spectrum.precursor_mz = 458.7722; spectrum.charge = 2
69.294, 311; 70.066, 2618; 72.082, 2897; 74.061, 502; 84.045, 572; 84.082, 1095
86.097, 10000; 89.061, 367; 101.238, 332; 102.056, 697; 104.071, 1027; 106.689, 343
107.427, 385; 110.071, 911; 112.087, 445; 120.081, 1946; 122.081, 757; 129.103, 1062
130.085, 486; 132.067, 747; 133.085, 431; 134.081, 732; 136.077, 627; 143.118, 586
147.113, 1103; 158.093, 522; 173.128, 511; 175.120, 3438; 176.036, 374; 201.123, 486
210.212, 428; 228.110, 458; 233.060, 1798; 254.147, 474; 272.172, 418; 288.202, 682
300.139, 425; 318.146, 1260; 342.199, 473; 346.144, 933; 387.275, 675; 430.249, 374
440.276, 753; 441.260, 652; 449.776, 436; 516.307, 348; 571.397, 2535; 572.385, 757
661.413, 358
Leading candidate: [+27.9949]-M[+15.9949]GLLAVLR (0.85) / anything else (0.15)
Modifications: formylation on the N-terminus and oxidation on M1
Chemical formula: C40H73N11O11S
Calculated monoisotopic mass: 915.5212 Da
Mass error: +9.5 ppm
Protein match: Phosphoacetylglucosamine mutase (PGM3, O95394)
Taxon: Homo sapiens
Precursor neutral mass: 915.530 Da
Stretches of unproven order: L4-A5
Peak identities:
69.294, 311 ?; 70.066, 2618 ?; 72.082, 2897 immonium V; 74.061, 502 ?; 84.045, 572 ?; 84.082, 1095 ?
86.097, 10000 immonium L/I; 89.061, 367 ?; 101.238, 332 ?; 102.056, 697 ?; 104.071, 1027 ?; 106.689, 343 ?
107.427, 385 ?; 110.071, 911 ?; 112.087, 445 immonium R-NH3; 120.081, 1946 ?; 122.081, 757 ?; 129.103, 1062 ?
130.085, 486 ?; 132.067, 747 ?; 133.085, 431 ?; 134.081, 732 ?; 136.077, 627 ?; 143.118, 586 ?
147.113, 1103 ?; 158.093, 522 y1-NH3; 173.128, 511 ?; 175.120, 3438 y1; 176.036, 374 b1; 201.123, 486 ?
210.212, 428 ?; 228.110, 458 ?; 233.060, 1798 b2; 254.147, 474 ?; 272.172, 418 ?; 288.202, 682 y2
300.139, 425 ?; 318.146, 1260 a3; 342.199, 473 ?; 346.144, 933 b3; 387.275, 675 y3; 430.249, 374 ?
440.276, 753 ?; 441.260, 652 ?; 449.776, 436 ?; 516.307, 348 ?; 571.397, 2535 y5; 572.385, 757 ?
661.413, 358 ?

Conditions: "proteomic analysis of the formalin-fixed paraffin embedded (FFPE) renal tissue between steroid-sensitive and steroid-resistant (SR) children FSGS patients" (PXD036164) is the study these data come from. The sample comes from Homo sapiens. Sample conditions: material: kidney biopsy, formalin-fixed paraffin-embedded; clinical group: focal segmental glomerulosclerosis (children). Peptides were produced with trypsin as the protease. Fragment spectra were generated by HCD and measured on Q Exactive HF.